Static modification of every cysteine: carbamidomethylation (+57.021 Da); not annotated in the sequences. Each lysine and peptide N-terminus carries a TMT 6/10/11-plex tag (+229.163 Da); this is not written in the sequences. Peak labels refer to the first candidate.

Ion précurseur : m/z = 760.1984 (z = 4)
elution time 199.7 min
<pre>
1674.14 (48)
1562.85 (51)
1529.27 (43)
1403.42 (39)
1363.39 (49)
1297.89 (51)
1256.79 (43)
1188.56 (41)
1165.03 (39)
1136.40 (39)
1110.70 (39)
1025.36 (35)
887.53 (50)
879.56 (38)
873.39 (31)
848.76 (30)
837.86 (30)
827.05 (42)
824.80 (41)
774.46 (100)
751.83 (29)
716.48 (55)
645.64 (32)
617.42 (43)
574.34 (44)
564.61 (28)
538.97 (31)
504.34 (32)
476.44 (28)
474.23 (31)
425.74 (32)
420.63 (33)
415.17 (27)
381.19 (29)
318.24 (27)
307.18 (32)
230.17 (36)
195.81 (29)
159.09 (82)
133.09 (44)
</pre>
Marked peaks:
504.34	y2 +QK
617.42	y3 +I
716.48	y4 +V
1256.79	y9
574.34	b4
774.46	b6 +IS
887.53	b7 +L
159.09	immonium W
230.17	whole tag
What it could be:
  GVTSISLWPGPVQTELVSQLVIQK 0.90
Mods: only the fixed ones | Chemical formula: C134[13C]8H235N31[15N]2O39 | Error: +0.5 ppm | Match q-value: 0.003 | Protein: Dehydrogenase/reductase (SDR family) member 1 (A0A3Q2CI36) | Residues: 183-206 | Residues the ladder does not order: G1-S4, I5-S6, W8-E15, L16-L20, Q23-K24

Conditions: Source species: Cyprinodon variegatus. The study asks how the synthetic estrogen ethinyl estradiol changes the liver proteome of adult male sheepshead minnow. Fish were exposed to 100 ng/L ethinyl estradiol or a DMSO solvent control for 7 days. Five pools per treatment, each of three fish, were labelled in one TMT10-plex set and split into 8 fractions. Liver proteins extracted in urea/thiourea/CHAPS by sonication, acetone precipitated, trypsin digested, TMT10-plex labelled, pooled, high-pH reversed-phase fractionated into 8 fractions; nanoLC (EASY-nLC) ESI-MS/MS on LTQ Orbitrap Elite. Sample details: run type: fraction series; material: liver; sex: male; TMT mix: 5 ethinyl estradiol 100 ng/L pools and 5 solvent control (DMSO) pools; time: 7 days exposure. The digest was prepared with trypsin. The mass spectrometer was LTQ Orbitrap Elite.